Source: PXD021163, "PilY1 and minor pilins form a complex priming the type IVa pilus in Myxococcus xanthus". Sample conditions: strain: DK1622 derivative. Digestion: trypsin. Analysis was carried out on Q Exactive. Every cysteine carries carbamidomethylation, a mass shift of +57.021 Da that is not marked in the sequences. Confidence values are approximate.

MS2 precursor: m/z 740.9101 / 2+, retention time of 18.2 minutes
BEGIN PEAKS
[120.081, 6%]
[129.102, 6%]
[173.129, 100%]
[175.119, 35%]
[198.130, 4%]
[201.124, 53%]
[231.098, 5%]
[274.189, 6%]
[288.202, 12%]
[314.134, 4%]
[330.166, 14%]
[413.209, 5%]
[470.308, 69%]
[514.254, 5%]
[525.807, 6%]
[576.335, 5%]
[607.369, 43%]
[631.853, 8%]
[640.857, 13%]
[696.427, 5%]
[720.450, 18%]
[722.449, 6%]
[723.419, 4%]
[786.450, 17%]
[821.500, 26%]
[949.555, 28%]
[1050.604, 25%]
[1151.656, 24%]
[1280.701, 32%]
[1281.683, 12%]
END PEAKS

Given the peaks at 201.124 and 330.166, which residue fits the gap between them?
The gap amounts to 129.042; the matching residue is glutamate (E) at residue mass 129.043.

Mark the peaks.
a2 173.13
y4 470.31
b2 201.12
y5 607.37
y1 175.12
y11 1280.70
y8 949.56
y7 821.50
y9 1050.60
y10 1151.66
y6 720.45
b3 330.17
y11 2+ 640.86
y11-H2O 2+ 631.85
y9 2+ 525.81
y2 274.19
int(ET) 231.10
b5-H2O 514.25
b4-H2O 413.21
y10 2+ 576.34

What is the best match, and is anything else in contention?
TVETTQTLHPVVR (prob. 99%)

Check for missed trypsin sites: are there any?
No site was missed.

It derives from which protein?
Outer membrane protein beta-barrel domain-containing protein (MXAN_5300, Q1D1M2), residues 213 to 225.